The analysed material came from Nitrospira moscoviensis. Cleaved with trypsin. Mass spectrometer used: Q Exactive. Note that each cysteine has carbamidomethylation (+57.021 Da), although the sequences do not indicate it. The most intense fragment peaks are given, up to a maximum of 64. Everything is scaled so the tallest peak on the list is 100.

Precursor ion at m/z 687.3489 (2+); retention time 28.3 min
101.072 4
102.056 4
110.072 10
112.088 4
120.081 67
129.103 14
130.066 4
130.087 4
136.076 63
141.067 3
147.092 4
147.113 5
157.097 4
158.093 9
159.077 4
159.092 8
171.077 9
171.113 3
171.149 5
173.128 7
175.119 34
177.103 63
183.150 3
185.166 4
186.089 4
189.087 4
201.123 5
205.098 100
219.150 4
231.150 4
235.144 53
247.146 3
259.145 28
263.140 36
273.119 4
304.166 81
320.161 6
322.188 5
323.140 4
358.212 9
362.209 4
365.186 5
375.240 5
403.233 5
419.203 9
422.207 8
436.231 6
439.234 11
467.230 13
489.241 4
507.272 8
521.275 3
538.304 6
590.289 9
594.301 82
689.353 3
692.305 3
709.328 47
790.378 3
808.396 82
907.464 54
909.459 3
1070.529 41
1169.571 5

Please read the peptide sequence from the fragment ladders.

The precursor is at m/z 687.3489, its charge is 2+, and its neutral mass is 1372.683 Da.

y series | from C-terminus | start H2O + H+ (19.018):
y1 175.119: +156.101 = R
y2 322.188: +147.069 = F
y3 436.231: +114.043 = N
y4 507.272: +71.041 = A
y5 594.301: +87.029 = S
y6 709.328: +115.027 = D
y7 808.396: +99.068 = V
y8 907.464: +99.068 = V
y9 1070.529: +163.065 = Y
Step from the final y ion to the whole peptide (MH+): 303.16 = possibly F + R (order not shown)

Stepping through the b ions from the N-terminus, beginning from a proton (1.007):
b2 205.098: +204.091 = possibly F + G (order not shown)
b3 304.166: +99.068 = V
b4 467.230: +163.064 = Y

Result: [204.091 Da]VYVVDSANFR, incomplete where a mass is shown.

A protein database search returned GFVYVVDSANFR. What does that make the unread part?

GF weighs 204.090, for the gap of 204.091.
Calculated mass 1372.678 Da; observed 1372.683 Da.

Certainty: 0.99
Ions assigned: 112.088 (Imm-R-NH3) | 120.081 (Imm-F) | 136.076 (Imm-Y) | 141.067 (int(SA-H2O)) | 158.093 (y1-NH3) | 159.077 (int(SA)) | 175.119 (y1) | 177.103 (a2) | 186.089 (int(AN)) | 205.098 (b2) | 219.150 (int(FV-CO)) | 235.144 (int(VY-CO)) | 247.146 (int(FV)) | 263.140 (int(VY)) | 273.119 (int(SAN)) | 304.166 (b3) | 322.188 (y2) | 362.209 (int(VYV)) | 419.203 (y3-NH3) | 436.231 (y3) | 439.234 (a4) | 467.230 (b4) | 507.272 (y4) | 594.301 (y5) | 692.305 (y6-NH3) | 709.328 (y6) | 790.378 (y7-H2O) | 808.396 (y7) | 907.464 (y8) | 1070.529 (y9)